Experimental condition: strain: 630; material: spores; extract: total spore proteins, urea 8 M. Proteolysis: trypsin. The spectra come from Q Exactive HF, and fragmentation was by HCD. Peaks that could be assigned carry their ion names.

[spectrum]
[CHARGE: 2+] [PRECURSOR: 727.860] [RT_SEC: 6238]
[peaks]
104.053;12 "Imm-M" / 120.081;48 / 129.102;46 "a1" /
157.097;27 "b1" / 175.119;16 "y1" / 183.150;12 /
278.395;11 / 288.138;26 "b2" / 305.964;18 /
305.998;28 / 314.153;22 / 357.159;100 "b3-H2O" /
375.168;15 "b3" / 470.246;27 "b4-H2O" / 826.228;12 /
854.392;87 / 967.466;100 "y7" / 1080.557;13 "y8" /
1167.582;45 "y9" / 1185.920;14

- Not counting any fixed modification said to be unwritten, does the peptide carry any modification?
  Yes. What should be reported: carbamylation on the N-terminus.

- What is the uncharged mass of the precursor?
  Take the m/z, subtract 1.00728, multiply what remains by 2, and you get 1453.705 Da.

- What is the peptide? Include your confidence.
  (+43.01)-LMSLIQYEMQR
Estimated confidence: highly likely

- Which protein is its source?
  (R)-2-hydroxyisocaproyl-CoA dehydratase alpha subunit (hadB, Q5U924), residues 348 to 358; it is shared, with other genes numbering 2.

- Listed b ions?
  b1, b2 and b3.

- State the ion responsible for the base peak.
  You are looking at b3-H2O at m/z 357.159, which corresponds to the first 3 residues (LMS), charge 1+ after loss of water.

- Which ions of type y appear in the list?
  y1, y7, y8 and y9.